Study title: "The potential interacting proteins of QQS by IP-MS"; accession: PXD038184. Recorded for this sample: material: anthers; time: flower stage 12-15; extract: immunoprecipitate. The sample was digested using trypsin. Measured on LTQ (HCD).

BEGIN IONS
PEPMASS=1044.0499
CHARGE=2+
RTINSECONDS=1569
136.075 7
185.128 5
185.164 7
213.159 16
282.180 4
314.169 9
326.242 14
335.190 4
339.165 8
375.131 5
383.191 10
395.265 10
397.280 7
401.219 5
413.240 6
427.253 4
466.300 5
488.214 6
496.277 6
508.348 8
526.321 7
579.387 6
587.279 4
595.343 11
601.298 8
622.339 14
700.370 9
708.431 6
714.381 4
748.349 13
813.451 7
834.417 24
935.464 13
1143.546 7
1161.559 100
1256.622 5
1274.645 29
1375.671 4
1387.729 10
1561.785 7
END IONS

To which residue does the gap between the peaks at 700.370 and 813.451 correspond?
Gap: 113.081 | Match: leucine or isoleucine (L/I) | Residue mass: 113.084

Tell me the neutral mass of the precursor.
With 1.00728 as the proton mass, (m/z − 1.00728) × 2 = 2086.085 Da.

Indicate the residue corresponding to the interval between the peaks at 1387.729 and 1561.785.
The separation is 174.056, consistent with cysteine (C) with propionamide at residue mass 174.046.

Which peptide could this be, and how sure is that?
{"VILAEC(pam)ILPETPDSSLSTK": "fairly confident"}

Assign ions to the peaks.
185.13 internal LA, 185.16 a2, 213.16 b2, 314.17 internal LAE, 326.24 b3, 335.19 y3, 375.13 internal AEC(pam), 397.28 b4, 401.22 internal C(pam)IL, 427.25 internal ILAE, 488.21 internal LAEC(pam), 526.32 b5, 622.34 y6, 700.37 b6, 813.45 b7, 834.42 y8, 935.46 y9, 1143.55 y11-H2O, 1161.56 y11, 1256.62 y12-H2O, 1274.65 y12, 1387.73 y13, 1561.79 y14

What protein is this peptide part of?
Flavone 3'-O-methyltransferase 1 (OMT1, Q9FK25), residues 291 to 309 (other genes whose proteins hold it: 1).

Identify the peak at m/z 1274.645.
Assignment for m/z 1274.645: y12, i.e. the last 12 residues (LPETPDSSLSTK), charge 1+.

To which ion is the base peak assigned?
Ion y11 is the peak at m/z 1161.559: the last 11 residues (PETPDSSLSTK), charge 1+.

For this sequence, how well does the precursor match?
Taking 1044.0507 as the calculated m/z, the error equals -0.7 ppm.